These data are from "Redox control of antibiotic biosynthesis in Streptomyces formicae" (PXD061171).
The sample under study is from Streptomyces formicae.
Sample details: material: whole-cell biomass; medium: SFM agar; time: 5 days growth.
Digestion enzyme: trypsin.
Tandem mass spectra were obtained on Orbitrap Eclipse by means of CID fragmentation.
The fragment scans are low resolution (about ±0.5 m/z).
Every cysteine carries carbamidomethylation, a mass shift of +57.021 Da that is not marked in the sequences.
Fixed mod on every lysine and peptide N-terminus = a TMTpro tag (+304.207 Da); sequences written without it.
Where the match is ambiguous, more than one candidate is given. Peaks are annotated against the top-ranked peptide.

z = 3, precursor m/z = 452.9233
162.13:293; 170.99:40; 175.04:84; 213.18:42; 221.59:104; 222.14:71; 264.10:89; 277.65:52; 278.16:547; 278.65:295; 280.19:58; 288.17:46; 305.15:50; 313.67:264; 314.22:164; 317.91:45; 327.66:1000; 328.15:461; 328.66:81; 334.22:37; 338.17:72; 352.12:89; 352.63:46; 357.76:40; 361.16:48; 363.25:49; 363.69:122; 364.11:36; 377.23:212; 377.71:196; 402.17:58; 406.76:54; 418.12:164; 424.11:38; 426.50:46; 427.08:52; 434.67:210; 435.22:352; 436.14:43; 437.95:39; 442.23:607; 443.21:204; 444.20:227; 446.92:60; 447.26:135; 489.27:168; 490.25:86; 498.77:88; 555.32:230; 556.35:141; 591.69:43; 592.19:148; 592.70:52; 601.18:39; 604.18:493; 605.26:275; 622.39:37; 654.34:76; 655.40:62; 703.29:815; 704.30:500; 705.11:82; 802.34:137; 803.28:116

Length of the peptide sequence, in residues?
Number of residues: 9.

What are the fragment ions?
* 175.04 = y1
* 361.16 = y3
* 489.27 = y4
* 604.18 = y5
* 703.29 = y6
* 352.12 = y6²⁺
* 802.34 = y7
* 442.23 = b1
* 221.59 = b1²⁺
* 555.32 = b2
* 278.16 = b2²⁺
* 654.34 = b3
* 327.66 = b3²⁺
* 377.23 = b4²⁺
* 435.22 = b5²⁺
* 498.77 = b6²⁺
* 447.26 = precursor-H2O³⁺
* 443.21 = b1+i

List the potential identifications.
HLVVDQADR [99%]

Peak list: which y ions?
y1, y3, y4, y5, y6 and y7.